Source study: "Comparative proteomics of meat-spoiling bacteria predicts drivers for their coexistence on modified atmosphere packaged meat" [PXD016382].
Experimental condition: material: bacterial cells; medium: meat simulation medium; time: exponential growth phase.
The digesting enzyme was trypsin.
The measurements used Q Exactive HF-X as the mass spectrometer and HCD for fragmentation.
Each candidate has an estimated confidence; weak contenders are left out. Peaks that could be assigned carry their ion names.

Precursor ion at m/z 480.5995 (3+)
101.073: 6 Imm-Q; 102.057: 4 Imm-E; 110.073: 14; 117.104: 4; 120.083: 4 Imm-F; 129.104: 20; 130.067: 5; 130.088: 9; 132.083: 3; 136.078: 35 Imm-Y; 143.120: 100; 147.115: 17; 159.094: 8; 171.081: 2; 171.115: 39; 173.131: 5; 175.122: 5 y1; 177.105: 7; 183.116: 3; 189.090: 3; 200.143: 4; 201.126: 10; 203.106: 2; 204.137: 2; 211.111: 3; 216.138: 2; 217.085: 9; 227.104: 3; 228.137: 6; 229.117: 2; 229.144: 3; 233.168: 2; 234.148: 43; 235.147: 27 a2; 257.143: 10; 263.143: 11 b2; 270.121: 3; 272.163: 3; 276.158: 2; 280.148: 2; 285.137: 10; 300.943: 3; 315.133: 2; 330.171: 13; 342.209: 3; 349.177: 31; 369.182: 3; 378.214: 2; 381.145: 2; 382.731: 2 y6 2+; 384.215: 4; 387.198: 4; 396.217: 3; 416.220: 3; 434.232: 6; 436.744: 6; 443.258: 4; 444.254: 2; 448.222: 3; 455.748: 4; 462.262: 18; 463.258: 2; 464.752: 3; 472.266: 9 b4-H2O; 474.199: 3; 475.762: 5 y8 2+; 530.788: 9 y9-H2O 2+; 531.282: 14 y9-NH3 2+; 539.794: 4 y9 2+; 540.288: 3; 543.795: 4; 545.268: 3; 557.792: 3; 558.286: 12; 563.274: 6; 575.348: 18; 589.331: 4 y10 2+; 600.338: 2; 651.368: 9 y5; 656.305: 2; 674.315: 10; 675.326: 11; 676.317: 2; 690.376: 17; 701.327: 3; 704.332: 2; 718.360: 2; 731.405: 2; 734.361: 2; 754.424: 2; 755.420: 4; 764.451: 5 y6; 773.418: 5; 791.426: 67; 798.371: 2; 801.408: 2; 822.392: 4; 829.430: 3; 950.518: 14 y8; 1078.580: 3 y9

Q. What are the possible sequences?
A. VYVQGEISNFKR (prob. 0.99)